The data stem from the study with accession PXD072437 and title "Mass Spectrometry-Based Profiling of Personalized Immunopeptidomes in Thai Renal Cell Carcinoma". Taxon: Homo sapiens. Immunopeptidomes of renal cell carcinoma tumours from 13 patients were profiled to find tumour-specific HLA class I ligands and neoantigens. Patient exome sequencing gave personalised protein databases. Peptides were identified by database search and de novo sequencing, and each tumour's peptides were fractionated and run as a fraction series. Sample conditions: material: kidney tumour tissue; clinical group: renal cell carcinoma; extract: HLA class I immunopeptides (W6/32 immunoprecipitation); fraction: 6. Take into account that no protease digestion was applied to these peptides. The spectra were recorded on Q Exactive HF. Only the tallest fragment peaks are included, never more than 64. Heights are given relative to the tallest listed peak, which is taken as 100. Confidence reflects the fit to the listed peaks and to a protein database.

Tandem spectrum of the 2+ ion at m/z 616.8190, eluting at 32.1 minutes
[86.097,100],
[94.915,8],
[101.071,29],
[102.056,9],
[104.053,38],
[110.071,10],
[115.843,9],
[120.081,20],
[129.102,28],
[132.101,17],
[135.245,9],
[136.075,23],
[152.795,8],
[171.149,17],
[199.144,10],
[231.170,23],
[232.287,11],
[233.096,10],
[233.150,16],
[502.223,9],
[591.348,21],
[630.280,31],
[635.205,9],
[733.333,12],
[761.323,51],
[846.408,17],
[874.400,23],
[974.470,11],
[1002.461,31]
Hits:
  RETDQMLQVL [near certain]
PTMs: none | Monoisotopic mass: 1231.6231 Da | Error: +0.3 ppm | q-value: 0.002 | Species: Homo sapiens
Assigned peaks: 86.097 -> imm. L/I | 761.323 -> b6+ | 104.053 -> imm. M | 630.280 -> b5+ | 1002.461 -> b8+ | 101.071 -> imm. Q | 874.400 -> b7+ | 231.170 -> y2+ | 846.408 -> a7+ | 132.101 -> y1+ | 974.470 -> a8+ | 502.223 -> b4+ | 102.056 -> imm. E